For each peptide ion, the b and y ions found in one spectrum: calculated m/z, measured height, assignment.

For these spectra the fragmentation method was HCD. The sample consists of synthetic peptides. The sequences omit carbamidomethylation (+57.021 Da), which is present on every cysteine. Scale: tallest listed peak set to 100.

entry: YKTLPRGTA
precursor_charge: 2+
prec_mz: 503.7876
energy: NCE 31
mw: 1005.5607
moz: [292.166,393.213,422.256,501.278,614.362,715.410,843.505]
rel_int: [13,4,10,24,20,100,4]
assignment: ["b2","b3","y8^2","y5","y6","y7","y8"]

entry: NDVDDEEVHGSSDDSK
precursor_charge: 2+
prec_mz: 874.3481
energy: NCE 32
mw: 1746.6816
moz: [147.113,230.077,234.145,329.146,349.172,464.199,551.231,559.199,638.263,652.766,695.284,710.279,759.813,817.285,832.343,931.412,1053.412,1060.454,1110.433,1189.497,1304.524,1419.551,1514.551]
rel_int: [19,100,64,36,18,6,14,8,14,14,62,12,22,17,81,24,16,13,12,12,11,33,18]
assignment: ["y1","b2","y2","b3","y3","y4","y5","b5","y6","y12^2","y7","y13^2","y14^2","b7","y8","y9","b9","y10","b10","y11","y12","y13","b14"]

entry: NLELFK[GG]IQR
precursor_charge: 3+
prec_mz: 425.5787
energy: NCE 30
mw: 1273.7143
moz: [175.119,208.634,228.134,303.178,329.703,357.177,403.238,416.262,459.780,486.779,580.843,658.399,805.468,918.552]
rel_int: [28,4,22,59,13,17,31,100,11,8,6,35,30,8]
assignment: ["y1","y3^2","b2","y2","y4^2","b3","y5^2","y3","y6^2","b7^2","y8^2","y4","y5","y6"]

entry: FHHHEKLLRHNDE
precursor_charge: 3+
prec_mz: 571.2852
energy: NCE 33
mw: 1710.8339
moz: [148.060,263.087,285.135,344.651,408.699,422.194,465.241,512.780,514.189,577.302,645.831,668.363,670.290,688.295,714.361,782.890,783.374,896.458,1024.553,1153.596]
rel_int: [5,4,90,4,6,14,8,6,5,5,43,5,9,5,100,12,28,13,10,10]
assignment: ["y1","y2","b2","b5^2","b6^2","b3","b7^2","y8^2","y4","y9^2","y10^2","b10^2","y5","b5","y11^2","y12^2","y6","y7","y8","y9"]

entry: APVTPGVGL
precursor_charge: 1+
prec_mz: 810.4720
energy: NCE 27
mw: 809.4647
moz: [169.097,268.166,288.192,369.213,442.266,523.287,543.314,622.356,679.377,739.435]
rel_int: [1,2,2,12,100,3,20,18,4,2]
assignment: ["b2","b3","y3","b4","y5","b6","y6","b7","b8","y8"]

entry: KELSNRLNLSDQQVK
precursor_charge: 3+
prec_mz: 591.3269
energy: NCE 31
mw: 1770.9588
moz: [147.113,246.181,258.145,364.706,371.229,374.240,478.270,502.298,534.812,578.328,600.838,617.325,635.841,657.860,699.870,701.376,704.357,757.918,763.900,813.434,817.441,822.439,931.484,1044.568]
rel_int: [23,15,6,2,5,3,5,17,5,6,2,5,25,5,22,34,11,97,18,15,3,100,3,2]
assignment: ["y1","y2","b2","b6^2","b3","y3","b8^2","y4","b9^2","b10^2","y10^2","y5","b11^2","y11^2","b12^2","y12^2","y6","y13^2","b13^2","b14^2","y7","y14^2","y8","y9"]

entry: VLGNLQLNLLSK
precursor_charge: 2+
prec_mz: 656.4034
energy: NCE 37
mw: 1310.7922
moz: [147.113,213.160,234.145,270.181,347.229,384.224,460.313,464.795,497.308,574.356,625.367,687.440,815.499,928.583,1042.625,1099.647,1212.731]
rel_int: [28,100,85,23,48,15,35,2,9,65,4,83,61,31,10,74,7]
assignment: ["y1","b2","y2","b3","y3","b4","y4","y8^2","b5","y5","b6","y6","y7","y8","y9","y10","y11"]